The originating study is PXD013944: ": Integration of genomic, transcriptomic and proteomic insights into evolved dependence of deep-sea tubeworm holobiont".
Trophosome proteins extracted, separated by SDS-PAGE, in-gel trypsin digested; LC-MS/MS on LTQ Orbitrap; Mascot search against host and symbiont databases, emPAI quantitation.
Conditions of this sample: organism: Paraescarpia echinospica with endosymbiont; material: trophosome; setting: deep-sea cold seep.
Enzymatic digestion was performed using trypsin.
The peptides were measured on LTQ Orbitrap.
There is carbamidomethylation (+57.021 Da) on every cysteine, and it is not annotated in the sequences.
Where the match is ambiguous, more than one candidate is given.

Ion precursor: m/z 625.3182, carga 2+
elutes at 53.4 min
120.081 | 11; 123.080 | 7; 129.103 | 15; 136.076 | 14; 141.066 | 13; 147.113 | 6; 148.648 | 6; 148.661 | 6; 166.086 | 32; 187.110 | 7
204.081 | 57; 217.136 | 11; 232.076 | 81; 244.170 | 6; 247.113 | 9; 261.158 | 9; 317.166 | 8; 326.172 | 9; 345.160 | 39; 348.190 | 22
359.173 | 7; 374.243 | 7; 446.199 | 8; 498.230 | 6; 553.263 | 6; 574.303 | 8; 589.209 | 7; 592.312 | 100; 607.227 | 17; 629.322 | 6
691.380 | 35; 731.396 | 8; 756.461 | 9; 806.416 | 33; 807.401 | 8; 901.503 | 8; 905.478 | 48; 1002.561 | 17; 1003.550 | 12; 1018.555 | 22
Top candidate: CAIVDVPFGGSK, firm, 99%
PTMs: only the fixed ones | Molecular formula: C55H88N14O17S | Share of listed intensity explained: 67% | Backbone bonds with an ion: 7 of 11 | Neutral mass: 1248.622 Da
Peaks accounted for:
m/z 120.081: imm. F
m/z 129.103: y1-H2O
m/z 147.113: y1
m/z 204.081: a2
m/z 232.076: b2
m/z 317.166: a3
m/z 345.160: b3
m/z 348.190: y4
m/z 359.173: internal PFGG
m/z 574.303: y6-H2O
m/z 592.312: y6
m/z 691.380: y7
m/z 806.416: y8
m/z 905.478: y9
m/z 1018.555: y10